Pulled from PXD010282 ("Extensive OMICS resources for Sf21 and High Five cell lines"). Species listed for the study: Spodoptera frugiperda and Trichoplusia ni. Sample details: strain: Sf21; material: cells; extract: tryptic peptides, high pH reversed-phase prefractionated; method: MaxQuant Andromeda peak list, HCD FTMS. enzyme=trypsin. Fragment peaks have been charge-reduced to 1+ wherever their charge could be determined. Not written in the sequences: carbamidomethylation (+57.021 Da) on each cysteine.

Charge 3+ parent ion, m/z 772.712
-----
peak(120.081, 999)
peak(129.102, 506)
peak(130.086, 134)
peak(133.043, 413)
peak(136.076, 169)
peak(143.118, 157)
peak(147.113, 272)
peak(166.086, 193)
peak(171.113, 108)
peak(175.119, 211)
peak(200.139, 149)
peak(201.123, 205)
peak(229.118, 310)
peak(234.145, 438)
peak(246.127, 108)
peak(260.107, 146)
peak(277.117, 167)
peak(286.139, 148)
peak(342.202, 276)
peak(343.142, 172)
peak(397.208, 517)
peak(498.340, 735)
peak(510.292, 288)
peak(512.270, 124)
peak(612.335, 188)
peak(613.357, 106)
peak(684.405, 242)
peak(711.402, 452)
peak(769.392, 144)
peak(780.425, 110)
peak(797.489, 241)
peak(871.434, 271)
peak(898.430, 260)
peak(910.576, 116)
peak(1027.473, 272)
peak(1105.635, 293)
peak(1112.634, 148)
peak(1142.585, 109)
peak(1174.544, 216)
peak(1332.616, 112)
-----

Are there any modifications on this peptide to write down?
No, none to report.

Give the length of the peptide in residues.
Number of residues: 20.

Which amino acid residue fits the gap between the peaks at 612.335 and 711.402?
Observed 99.067, residue mass 99.068, matched to valine (V).

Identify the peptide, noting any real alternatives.
KAPDSIVCISAFEECVLYSK (99%)

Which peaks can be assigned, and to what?
147.113,y(1)
234.145,y(2)
397.208,y(3)
510.292,y(4)
769.392,y(6)
898.430,y(7)
1027.473,y(8)
1174.544,y(9)
1332.616,y(11)
200.139,b(2)
612.335,b(6)
711.402,b(7)
871.434,b(8)
1142.585,b(11)
129.102,y(1)-H2O
130.086,y(1)-NH3
201.123,int(SI)
260.107,int(VC)
277.117,int(FE)
512.270,int(PDSIV)
120.081,immonium F
133.043,immonium C(cam)
136.076,immonium Y

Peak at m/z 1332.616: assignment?
m/z 1332.616 is labelled y(11), which refers to the last 11 residues (SAFEECVLYSK), charge 1+.